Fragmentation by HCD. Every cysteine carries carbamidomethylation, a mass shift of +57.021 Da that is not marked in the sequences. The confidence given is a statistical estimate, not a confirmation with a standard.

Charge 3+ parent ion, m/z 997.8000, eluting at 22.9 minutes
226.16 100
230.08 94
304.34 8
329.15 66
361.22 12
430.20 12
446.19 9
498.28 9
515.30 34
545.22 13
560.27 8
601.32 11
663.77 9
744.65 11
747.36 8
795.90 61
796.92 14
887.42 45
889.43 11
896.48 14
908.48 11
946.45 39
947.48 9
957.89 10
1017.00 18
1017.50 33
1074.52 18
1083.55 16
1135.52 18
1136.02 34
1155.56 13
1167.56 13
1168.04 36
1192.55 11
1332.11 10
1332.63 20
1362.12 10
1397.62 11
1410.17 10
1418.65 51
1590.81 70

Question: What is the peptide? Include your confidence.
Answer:
  NDVTDIADDGCPKPPEIAHGYVEHSVR [almost certain]

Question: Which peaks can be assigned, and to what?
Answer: 226.16 [PK internal]; 230.08 [b2]; 329.15 [b3]; 361.22 [y3]; 430.20 [b4]; 498.28 [y4]; 545.22 [b5]; 795.90 [y14^2]; 908.48 [y16^2]; 1017.00 [y18^2]; 1017.50 [y18^2 M+1]; 1074.52 [y19^2]; 1083.55 [y9]; 1167.56 [y21^2]; 1590.81 [y14]

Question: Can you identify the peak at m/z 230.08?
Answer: The m/z 230.08 peak is b2, meaning the first 2 residues (ND), charge 1+.

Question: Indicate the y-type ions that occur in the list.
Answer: y3, y4, y9, y14, y16, y18, y19 and y21.

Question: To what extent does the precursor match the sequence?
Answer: We calculate m/z 997.8016, so the error is -1.6 ppm.

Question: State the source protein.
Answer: Haptoglobin (HP, P00738), residues 23 to 49.